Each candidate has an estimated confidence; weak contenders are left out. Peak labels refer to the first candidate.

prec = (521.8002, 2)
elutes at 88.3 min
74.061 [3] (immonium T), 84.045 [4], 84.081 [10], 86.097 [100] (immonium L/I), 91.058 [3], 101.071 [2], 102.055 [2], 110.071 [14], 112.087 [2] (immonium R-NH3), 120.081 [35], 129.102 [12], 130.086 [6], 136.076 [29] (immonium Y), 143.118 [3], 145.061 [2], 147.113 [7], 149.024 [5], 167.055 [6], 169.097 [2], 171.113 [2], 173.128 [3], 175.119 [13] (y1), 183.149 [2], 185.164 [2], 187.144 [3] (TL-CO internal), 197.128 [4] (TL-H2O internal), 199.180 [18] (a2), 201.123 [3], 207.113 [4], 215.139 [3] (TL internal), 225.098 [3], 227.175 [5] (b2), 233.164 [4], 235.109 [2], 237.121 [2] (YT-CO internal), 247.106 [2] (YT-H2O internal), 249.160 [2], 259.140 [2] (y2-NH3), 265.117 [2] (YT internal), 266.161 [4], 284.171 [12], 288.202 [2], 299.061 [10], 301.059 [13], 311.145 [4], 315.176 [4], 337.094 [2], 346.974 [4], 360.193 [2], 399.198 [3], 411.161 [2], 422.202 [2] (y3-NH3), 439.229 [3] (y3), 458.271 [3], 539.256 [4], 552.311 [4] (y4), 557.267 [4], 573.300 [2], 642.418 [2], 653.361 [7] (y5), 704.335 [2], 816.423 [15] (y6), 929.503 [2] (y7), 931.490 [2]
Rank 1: LLYTLYTR (0.99)
Chemical formula: C50H79N11O13
Matched intensity: 50%
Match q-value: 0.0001
Neutral mass: 1041.586 Da

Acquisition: The analysed material came from Schistosoma mansoni. Sample details: material: male head; time: adult, 45 days after mouse infection; sex: male. The digesting enzyme was trypsin.